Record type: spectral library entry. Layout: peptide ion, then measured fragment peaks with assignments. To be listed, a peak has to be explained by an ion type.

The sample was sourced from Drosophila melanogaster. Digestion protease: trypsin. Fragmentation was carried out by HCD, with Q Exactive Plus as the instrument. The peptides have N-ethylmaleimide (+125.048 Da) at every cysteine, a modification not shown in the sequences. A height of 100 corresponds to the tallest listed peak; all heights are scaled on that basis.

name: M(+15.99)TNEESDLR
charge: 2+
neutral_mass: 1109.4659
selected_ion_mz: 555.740
mz_values: [84.045,86.097,102.055,175.119,185.093,221.095,249.090,288.203,473.217,490.259,492.175,523.741,546.736,619.303,748.347,845.358,862.388,963.437]
intensity_values: [24,20,14,41,12,28,45,100,14,53,15,21,40,35,36,14,91,22]
assignment: ["immonium E-H2O","immonium L/I","immonium E","y1","b2-CH4SO","a2","b2","y2","y8-H2O^2+","y4","b4","precursor-CH4SO^2+","precursor-H2O^2+","y5","y6","y7-NH3","y7","y8"]
Match probability: 99%